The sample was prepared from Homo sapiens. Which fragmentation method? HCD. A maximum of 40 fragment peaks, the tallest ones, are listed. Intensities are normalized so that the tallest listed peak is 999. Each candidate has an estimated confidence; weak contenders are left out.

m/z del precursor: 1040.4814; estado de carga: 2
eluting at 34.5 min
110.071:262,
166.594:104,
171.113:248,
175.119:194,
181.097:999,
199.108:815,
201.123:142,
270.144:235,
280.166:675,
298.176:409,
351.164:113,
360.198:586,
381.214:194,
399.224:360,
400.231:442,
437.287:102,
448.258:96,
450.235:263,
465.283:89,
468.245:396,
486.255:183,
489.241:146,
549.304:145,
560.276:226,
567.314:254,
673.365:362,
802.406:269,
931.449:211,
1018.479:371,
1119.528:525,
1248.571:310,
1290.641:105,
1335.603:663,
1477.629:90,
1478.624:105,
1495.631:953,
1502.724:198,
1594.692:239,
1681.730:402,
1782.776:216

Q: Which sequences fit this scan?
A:
#1 PTVTSVC(cam)SETSQ(deam)ELAEGQR (0.99)

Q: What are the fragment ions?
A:
a(2)+	171.113
y(1)+	175.119
b(2)-H2O+	181.097
b(2)+	199.108
TV internal	201.123
b(3)-H2O+	280.166
b(3)+	298.176
y(3)+	360.198
b(4)-H2O+	381.214
b(4)+	399.224
b(5)-H2O+	468.245
b(5)+	486.255
y(4)+	489.241
y(5)+	560.276
b(6)-H2O+	567.314
y(6)+	673.365
y(7)+	802.406
y(8)+	931.449
y(9)+	1018.479
y(10)+	1119.528
y(11)+	1248.571
y(12)+	1335.603
y(13)-H2O+	1477.629
y(13)-H2O+ 13C	1478.624
y(13)+	1495.631
y(14)+	1594.692
y(15)+	1681.730
y(16)+	1782.776

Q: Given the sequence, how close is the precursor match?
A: m/z (calc) = 1040.4786; error = +2.7 ppm.

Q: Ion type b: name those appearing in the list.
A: b2, b3, b4 and b5.

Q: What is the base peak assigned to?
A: m/z 181.097 corresponds to b(2)-H2O+, i.e. the first 2 residues (PT), charge 1+ after loss of water.

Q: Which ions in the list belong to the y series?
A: y1, y3, y4, y5, y6, y7, y8, y9, y10, y11, y12, y13, y14, y15 and y16.